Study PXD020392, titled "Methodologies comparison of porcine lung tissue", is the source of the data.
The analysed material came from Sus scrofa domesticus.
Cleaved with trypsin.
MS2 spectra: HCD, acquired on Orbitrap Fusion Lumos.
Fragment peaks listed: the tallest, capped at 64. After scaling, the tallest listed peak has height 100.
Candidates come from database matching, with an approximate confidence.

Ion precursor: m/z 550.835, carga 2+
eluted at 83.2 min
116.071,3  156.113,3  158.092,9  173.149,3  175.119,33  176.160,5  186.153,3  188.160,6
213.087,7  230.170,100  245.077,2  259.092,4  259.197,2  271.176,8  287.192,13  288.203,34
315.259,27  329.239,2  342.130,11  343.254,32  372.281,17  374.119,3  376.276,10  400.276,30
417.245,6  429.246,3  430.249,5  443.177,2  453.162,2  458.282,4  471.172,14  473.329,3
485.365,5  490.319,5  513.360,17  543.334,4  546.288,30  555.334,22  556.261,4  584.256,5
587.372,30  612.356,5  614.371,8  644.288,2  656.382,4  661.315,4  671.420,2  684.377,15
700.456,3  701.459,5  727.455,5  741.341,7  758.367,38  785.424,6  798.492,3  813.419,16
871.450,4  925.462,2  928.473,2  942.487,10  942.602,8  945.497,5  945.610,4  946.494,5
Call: (+229.16)-AELALAAGR (confidence 0.90)
Chemical formula: C45[13C]4H86N13[15N]O14
Calculated monoisotopic mass: 1099.6552 Da
Bonds covered: 6 of 8
Ion assignments: y(1) 175.119, y(7) 671.420, b(2) 430.249, b(3) 543.334, b(4) 614.371, b(5) 727.455, b(6) 798.492, y(1)-NH3 158.092, whole tag 230.170
Probable second peptide in the scan: (+229.16)-IPDEELR/2 at m/z 550.81, with y(2) 288.203, y(3) 417.245, y(4) 546.288, b(3) 555.334, y(5) 661.315, b(4) 684.377, y(6) 758.367, b(5) 813.419